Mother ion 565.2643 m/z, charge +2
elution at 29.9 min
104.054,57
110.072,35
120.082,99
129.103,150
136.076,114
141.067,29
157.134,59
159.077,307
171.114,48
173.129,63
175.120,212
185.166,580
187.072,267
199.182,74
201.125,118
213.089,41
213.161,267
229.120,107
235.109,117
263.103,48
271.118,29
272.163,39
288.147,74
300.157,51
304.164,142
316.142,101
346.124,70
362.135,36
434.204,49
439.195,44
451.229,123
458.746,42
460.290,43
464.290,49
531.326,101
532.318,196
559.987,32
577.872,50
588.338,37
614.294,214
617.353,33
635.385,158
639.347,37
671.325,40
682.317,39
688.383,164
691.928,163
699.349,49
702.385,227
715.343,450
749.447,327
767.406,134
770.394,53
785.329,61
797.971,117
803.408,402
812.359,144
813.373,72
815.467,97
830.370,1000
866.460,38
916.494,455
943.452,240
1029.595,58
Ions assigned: y1 +R = 175.120 | y2 +E = 304.164 | y3 +F = 451.229 | y4 +Y = 614.294 | y5 +T = 715.343 | y6 +D = 830.370 | y7 +I = 943.452 | b2 +DA = 187.072 | b3 +I = 300.157 | y3-NH3 = 434.204 | y6-H2O = 812.359 | a2 = 159.077 | a3 = 272.163 | immonium F = 120.082 | immonium Y = 136.076
Possible peptides:
#1 DAIDTYFER: confident
Calculated monoisotopic mass: 1128.5088 Da; Explained intensity: 39%; Bond coverage: 7 of 8; Observed mass: 1128.514 Da

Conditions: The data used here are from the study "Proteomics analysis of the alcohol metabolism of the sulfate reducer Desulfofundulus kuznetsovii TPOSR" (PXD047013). Material from Desulfofundulus sp. TPOSR was analysed. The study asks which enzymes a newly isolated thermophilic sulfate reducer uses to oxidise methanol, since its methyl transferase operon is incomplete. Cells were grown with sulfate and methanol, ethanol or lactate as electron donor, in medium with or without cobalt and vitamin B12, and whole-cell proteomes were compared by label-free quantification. The protease here was trypsin. Spectra were recorded on Orbitrap Exploris 480 using HCD fragmentation.